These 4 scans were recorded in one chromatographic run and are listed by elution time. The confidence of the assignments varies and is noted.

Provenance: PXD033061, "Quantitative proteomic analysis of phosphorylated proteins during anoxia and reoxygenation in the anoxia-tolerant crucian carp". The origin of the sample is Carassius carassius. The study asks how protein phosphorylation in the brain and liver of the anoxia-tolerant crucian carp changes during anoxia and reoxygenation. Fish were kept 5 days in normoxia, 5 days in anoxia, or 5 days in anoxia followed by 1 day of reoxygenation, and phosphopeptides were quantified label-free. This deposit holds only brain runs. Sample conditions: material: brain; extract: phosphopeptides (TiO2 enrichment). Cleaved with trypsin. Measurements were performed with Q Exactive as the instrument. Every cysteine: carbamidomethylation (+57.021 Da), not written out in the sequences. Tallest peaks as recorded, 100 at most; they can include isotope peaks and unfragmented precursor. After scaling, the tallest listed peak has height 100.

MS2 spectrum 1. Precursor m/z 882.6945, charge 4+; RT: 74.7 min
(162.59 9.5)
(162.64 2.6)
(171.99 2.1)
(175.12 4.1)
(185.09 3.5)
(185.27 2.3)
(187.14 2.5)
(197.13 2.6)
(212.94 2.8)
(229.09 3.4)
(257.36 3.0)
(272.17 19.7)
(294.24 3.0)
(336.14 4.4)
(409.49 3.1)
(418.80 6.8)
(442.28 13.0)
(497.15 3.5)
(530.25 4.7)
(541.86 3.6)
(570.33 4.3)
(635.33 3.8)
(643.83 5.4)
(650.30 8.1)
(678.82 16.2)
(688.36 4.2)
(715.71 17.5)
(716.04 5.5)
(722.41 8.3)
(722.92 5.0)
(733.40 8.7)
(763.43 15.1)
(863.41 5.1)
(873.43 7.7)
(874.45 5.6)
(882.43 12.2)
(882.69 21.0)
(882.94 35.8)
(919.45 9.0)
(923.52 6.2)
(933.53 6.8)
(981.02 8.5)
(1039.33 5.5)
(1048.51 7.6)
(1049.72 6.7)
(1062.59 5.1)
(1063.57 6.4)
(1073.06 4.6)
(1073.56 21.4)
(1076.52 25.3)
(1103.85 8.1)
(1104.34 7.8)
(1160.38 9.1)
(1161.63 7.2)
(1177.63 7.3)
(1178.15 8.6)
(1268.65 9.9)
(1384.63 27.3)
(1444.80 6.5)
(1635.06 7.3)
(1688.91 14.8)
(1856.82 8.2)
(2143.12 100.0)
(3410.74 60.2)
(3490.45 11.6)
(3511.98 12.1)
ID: NNLHRPSSTS(ph)PLPSDGVGSTPGKVEGISSTIVTR 55%; NNLHRPS(ph)STSPLPSDGVGSTPGKVEGISSTIVTR 15%; NNLHRPSS(ph)TSPLPSDGVGSTPGKVEGISSTIVTR 15%; NNLHRPSST(ph)SPLPSDGVGSTPGKVEGISSTIVTR 5%
The doubt is over which residue is modified.
Protein: Neurabin-2-like (LOC113044384, A0A6P6JK82)
Annotated peaks for the first candidate:
y1	175.12
y7	763.43
y9	933.53
y10	1062.59
y11	1161.63
y14++	722.41
y17	1688.91
y24++	1177.63
b2	229.09
b5	635.33
b12	1384.63
y22-H2O++	1063.57
b10-H3PO4	1076.52
b12-H3PO4++	643.83
precursor++++	882.69
precursor++++ 13C	882.94

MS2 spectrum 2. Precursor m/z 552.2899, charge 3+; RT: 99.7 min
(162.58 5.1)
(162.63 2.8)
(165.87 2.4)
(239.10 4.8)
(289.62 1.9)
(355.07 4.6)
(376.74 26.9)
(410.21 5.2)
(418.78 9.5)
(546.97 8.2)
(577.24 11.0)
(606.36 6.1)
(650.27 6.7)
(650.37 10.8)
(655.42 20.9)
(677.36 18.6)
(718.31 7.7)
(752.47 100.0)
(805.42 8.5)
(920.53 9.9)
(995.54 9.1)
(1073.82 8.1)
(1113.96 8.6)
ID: TQT(ph)PPLGQPPQLGLK 65%; T(ph)QTPPLGQPPQLGLK 25%
The doubt is over which residue is modified.
Annotated peaks for the first candidate:
y6	655.42
y7	752.47
y7++	376.74
b6	718.31
y9-NH3	920.53
b4-H3PO4	410.21
b7-H3PO4	677.36
b8-H3PO4	805.42

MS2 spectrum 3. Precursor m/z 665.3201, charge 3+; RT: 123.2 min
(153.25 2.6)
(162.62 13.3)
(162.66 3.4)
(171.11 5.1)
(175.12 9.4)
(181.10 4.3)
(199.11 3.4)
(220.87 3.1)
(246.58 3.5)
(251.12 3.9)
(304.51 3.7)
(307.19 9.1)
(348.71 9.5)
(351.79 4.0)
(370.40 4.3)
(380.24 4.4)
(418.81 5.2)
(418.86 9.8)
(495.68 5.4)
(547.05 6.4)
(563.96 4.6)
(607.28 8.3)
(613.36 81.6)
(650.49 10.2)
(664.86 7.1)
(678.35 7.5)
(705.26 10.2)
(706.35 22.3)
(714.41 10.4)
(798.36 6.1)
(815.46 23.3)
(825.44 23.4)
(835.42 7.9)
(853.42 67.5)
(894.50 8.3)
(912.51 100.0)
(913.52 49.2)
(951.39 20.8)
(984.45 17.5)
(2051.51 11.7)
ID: AIS(ph)HTDVFMPTTPLLDR 70%; AISHT(ph)DVFMPTTPLLDR 30%
The doubt is over which residue is modified.
Protein: Protein shisa-6 isoform X1 (shisa6, A0A6P6QIF6)
Annotated peaks for the first candidate:
y1	175.12
y5	613.36
y5++	307.19
y6	714.41
y7	815.46
y8	912.51
b6	705.26
b8	951.39
y6-H2O++	348.71
y8-H2O	894.50
b6-H3PO4	607.28
b7-H3PO4	706.35
b8-H3PO4	853.42
b9-H3PO4	984.45
int. PT-CO	171.11
int. PT-H2O	181.10
int. PT	199.11

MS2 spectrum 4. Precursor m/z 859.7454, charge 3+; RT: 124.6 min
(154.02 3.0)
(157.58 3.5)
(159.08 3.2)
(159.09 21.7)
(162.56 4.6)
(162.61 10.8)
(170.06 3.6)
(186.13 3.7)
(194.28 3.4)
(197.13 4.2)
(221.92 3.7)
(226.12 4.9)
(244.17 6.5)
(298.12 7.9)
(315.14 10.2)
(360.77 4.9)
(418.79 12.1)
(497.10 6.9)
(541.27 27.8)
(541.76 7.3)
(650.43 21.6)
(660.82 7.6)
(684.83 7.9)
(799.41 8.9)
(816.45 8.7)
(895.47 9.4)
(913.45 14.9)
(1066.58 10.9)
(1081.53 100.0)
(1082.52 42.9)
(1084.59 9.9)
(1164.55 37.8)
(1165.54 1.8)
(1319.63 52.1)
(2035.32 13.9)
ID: RFGNLSINS(ph)IWQPAGGPQNSEPK 40%; RFGNLS(ph)INSIWQPAGGPQNSEPK 20%
The doubt is over which residue is modified.
Annotated peaks for the first candidate:
y2	244.17
y9	913.45
y11	1081.53
y11++	541.27
b11++	684.83
b10-H3PO4	1084.59
b10-H2O	1164.55
int. QP	226.12
int. WQ	315.14
imm W	159.09
b10-H2O 13C	1165.54